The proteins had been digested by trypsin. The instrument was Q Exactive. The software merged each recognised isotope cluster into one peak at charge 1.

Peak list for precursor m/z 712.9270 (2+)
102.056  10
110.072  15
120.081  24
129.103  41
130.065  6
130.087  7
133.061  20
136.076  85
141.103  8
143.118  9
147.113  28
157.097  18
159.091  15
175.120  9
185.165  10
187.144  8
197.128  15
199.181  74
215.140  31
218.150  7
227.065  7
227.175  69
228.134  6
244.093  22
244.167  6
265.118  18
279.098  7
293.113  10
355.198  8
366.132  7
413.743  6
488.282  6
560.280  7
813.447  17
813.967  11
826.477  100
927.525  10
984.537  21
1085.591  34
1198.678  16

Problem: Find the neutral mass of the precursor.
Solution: M = (m/z − 1.00728) × 2 = 1423.839 Da.

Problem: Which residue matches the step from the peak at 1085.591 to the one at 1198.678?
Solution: The interval measures 113.087 and matches leucine or isoleucine (L/I), residue mass 113.084.

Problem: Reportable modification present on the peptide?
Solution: None to report.

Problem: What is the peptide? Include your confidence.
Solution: {"LIITGTPLQNNLK": "very strong"}

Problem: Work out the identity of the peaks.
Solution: 129.103 [y1-H2O]; 130.087 [y1-NH3]; 147.113 [y1]; 187.144 [int IT-CO]; 197.128 [int IT-H2O]; 199.181 [a2]; 215.140 [int IT]; 227.175 [b2]; 228.134 [int NL]; 413.743 [y7^2]; 488.282 [y4]; 826.477 [y7]; 927.525 [y8]; 984.537 [y9]; 1085.591 [y10]; 1198.678 [y11]